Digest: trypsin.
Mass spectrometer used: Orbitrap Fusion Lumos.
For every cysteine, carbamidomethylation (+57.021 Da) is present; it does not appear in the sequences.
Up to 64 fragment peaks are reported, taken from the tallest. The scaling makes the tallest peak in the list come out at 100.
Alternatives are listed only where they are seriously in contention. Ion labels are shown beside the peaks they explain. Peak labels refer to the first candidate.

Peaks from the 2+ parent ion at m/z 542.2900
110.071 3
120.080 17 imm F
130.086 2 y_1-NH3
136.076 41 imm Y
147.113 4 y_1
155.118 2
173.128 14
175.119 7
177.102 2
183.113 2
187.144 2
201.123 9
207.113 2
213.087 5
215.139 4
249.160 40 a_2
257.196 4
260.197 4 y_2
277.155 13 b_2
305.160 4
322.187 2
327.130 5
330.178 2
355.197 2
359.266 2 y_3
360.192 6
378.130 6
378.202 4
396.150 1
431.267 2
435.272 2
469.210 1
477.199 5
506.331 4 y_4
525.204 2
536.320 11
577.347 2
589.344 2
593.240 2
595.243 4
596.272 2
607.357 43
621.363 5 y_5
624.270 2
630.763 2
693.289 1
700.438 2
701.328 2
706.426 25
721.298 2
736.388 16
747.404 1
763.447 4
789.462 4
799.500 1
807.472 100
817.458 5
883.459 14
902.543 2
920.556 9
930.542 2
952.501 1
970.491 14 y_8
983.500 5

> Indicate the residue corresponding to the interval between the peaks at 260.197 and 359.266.
The observed gap, 99.069, agrees with the residue mass of valine (V), 99.068.

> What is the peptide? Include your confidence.
IYGEDFVIK 99%
Likely interfering peptide: YLTVATIFR (2+), giving y_1 175.119, y_2 322.187, b_3 378.202, y_3 435.272, y_4 536.320, y_5 607.357, y_6 706.426, y_7 807.472, y_8 920.556